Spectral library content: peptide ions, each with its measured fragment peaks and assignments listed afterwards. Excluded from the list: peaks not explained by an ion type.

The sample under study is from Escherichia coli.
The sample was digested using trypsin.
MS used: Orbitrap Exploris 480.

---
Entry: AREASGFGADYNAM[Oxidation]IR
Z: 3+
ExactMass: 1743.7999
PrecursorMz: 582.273
msms:
  962.428: 100  # b10
  776.369: 79  # b8
  620.315: 73  # y5
  572.281: 43  # b6
  719.357: 41  # b7
  506.275: 33  # y4
  847.406: 33  # b9
  783.392: 29  # y6
  556.320: 29  # y5-64
  442.274: 26  # y4-64
  435.238: 26  # y3
  899.403: 24  # y7 M+1
  898.404: 24  # y7
  388.687: 17  # b8(2+)
Probability: 0.99

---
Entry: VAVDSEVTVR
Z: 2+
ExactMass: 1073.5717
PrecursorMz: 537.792
msms:
  805.403: 100  # y7
  904.470: 91  # y8
  690.380: 54  # y6
  975.508: 39  # y9
  474.302: 17  # y4
  375.234: 13  # y3
  603.347: 13  # y5
  385.209: 6  # b4
  286.141: 6  # internal AVD
Probability: 0.99

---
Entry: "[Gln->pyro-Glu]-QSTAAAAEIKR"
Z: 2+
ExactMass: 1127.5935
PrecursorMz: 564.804
msms:
  687.413: 100  # y6
  371.156: 67  # b4
  758.451: 65  # y7
  616.374: 58  # y5
  442.193: 37  # b5
  545.340: 29  # y4
  343.160: 28  # a4
  353.147: 24  # b4-18
  300.120: 22  # b3
  829.488: 17  # y8
  416.300: 16  # y3
  344.209: 16  # y6(2+)
  303.212: 15  # y2
  272.127: 12  # a3
  513.233: 12  # b6
  282.106: 11  # b3-18
  308.693: 11  # y5(2+)
Probability: 0.99